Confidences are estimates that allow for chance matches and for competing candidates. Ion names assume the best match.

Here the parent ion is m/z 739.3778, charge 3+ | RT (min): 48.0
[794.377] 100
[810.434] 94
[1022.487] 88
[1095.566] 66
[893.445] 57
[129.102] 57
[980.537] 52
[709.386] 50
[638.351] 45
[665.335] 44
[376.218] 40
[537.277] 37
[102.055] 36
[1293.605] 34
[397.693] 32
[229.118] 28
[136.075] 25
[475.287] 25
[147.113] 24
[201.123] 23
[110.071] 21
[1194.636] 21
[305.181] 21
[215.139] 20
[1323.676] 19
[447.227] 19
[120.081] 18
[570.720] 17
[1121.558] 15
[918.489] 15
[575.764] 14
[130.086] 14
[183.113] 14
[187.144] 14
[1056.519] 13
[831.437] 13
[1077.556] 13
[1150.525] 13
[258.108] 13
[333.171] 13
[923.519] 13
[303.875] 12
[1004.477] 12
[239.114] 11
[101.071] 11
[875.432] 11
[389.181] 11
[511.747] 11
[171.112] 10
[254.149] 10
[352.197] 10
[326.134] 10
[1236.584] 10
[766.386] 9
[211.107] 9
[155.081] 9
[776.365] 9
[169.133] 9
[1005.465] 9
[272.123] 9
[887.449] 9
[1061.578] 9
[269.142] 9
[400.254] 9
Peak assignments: 147.113: y1, 305.181: y3, 376.218: y4, 475.287: y5, 638.351: y6, 709.386: y7, 810.434: y8, 923.519: y9, 980.537: y10, 1095.566: y11, 1194.636: y12, 1323.676: y13, 239.114: b2, 352.197: b3, 537.277: b5, 269.142: b5^2, 665.335: b6, 333.171: b6^2, 794.377: b7, 397.693: b7^2, 893.445: b8, 447.227: b8^2, 1022.487: b9, 511.747: b9^2, 1121.558: b10, 1236.584: b11, 1293.605: b12, 129.102: y1-H2O, 130.086: y1-NH3, 1077.556: y11-H2O, 776.365: b7-H2O, 389.181: b7-NH3^2, 875.432: b8-H2O, 1004.477: b9-H2O, 1005.465: b9-NH3, 766.386: a7, 171.112: internal LG, 187.144: internal TL-CO, 201.123: internal EV-CO, 211.107: internal EV-H2O, 215.139: internal TL, 229.118: internal EV, 258.108: internal QE, 272.123: internal VDG, 101.071: imm. Q, 102.055: imm. E, 110.071: imm. H, 136.075: imm. Y
Sequences that fit:
  HTLGQQEVEVDGLTAYVAGTK (prob. 0.99)
Modifications: none | Molecular formula: C96H154N26O34 | Error: -0.2 ppm | Matched intensity: 87% | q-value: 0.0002 | From protein: N-acetylglucosamine-6-phosphate deacetylase (AMDHD2, Q9Y303) | Residues: 306-326 | Protein's organism: Homo sapiens | Observed mass: 2215.112 Da | Residues whose order the peaks leave open: H1-T2, G4-Q5, G19-T20

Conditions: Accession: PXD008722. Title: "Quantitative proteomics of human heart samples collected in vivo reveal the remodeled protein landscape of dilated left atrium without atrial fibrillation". Sampled organism(s): Homo sapiens. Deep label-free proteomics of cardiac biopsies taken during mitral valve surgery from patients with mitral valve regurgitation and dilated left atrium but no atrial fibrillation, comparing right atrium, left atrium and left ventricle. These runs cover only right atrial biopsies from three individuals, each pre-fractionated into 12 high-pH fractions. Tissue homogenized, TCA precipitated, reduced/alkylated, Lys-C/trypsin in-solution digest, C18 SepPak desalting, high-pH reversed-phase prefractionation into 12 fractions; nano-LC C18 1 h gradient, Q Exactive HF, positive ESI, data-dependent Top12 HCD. Sample details: material: right atrium biopsy; clinical group: mitral valve regurgitation; fraction: 1. Digestion: trypsin. Tandem mass spectra were obtained by HCD.